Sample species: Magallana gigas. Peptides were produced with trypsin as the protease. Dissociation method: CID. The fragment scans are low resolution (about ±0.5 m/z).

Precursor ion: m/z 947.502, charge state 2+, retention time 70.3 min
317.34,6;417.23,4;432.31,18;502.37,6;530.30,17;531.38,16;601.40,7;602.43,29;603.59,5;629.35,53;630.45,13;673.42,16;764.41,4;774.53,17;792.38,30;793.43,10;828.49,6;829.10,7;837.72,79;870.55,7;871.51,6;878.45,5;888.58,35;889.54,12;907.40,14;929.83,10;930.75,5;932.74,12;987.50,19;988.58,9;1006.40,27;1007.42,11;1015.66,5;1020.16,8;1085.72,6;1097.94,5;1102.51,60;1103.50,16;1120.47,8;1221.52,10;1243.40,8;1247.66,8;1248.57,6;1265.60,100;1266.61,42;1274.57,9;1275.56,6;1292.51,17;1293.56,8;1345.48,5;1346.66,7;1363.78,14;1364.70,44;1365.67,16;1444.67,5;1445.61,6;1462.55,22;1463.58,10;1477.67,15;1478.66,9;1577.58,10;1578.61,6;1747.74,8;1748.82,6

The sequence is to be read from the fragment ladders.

The precursor m/z of 947.502 at charge 2+ translates to a neutral mass of 1892.989 Da.

Starting from water plus a proton (19.018), the y series reads from the C-terminus:
y 317.34: +298.32 = an unresolved gap
y 432.31: +114.97 = D
y 602.43: +170.12 = maybe A + V, or G + L/I; order not shown
y 673.42: +70.99 = A
y 888.58: +215.16 = maybe K/Q + S, or N + T; order not shown
y 987.50: +98.92 = V
y 1102.51: +115.01 = D
y 1265.60: +163.09 = Y
y 1364.70: +99.10 = V
y 1477.67: +112.97 = L/I
MH+ - last y ion: 416.33 = an unresolved gap

b ions, from the N-terminus, starting at a proton (1.007):
b 417.23: +416.22 = an unresolved gap
b 530.30: +113.07 = L/I
b 629.35: +99.05 = V
b 792.38: +163.03 = Y
b 907.40: +115.02 = D
b 1006.40: +99.00 = V
b 1120.47: +114.07 = N
b 1221.52: +101.05 = T
b 1292.51: +70.99 = A
b 1363.78: +71.27 = A
b 1462.55: +98.77 = V
b 1577.58: +115.03 = D
b 1747.74: +170.16 = maybe A + V, or G + L/I; order not shown
Between the last b ion and the whole peptide (MH+ - H2O): 128.25 = K/Q

The steps fix <416.22>LVYDVNTAAVD<170.16>(K/Q), where a mass stands for residues that they leave open. Each L may be isoleucine.

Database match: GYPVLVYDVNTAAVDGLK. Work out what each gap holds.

GYPV weighs 416.206, for the gap of 416.22.
GL weighs 170.106, for the gap of 170.16.
Peptide mass: 1892.988 Da (calculated).

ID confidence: very strong
Peak assignments: 317.34 y3; 432.31 y4; 602.43 y6; 673.42 y7; 888.58 y9; 987.50 y10; 1102.51 y11; 1265.60 y12; 1364.70 y13; 1477.67 y14; 837.72 y16^2+; 417.23 b4; 530.30 b5; 629.35 b6; 792.38 b7; 907.40 b8; 1006.40 b9; 1120.47 b10; 1221.52 b11; 1292.51 b12; 1363.78 b13; 1462.55 b14; 1577.58 b15; 1747.74 b17; 870.55 y9-H2O; 1085.72 y11-NH3; 1247.66 y12-H2O; 828.49 y16-H2O^2+; 1274.57 b12-H2O; 1345.48 b13-H2O; 1444.67 b14-H2O; 1445.61 b14-NH3; 502.37 a5; 601.40 a6; 764.41 a7; 774.53 y8 or b7-H2O; 603.59 y6 isotope; 630.45 b6 isotope; 793.43 b7 isotope; 1007.42 b9 isotope; 1266.61 y12 isotope; 1293.56 b12 isotope; 1365.67 y13 isotope; 1463.58 b14 isotope; 1478.66 y14 isotope; 1578.61 b15 isotope; 1748.82 b17 isotope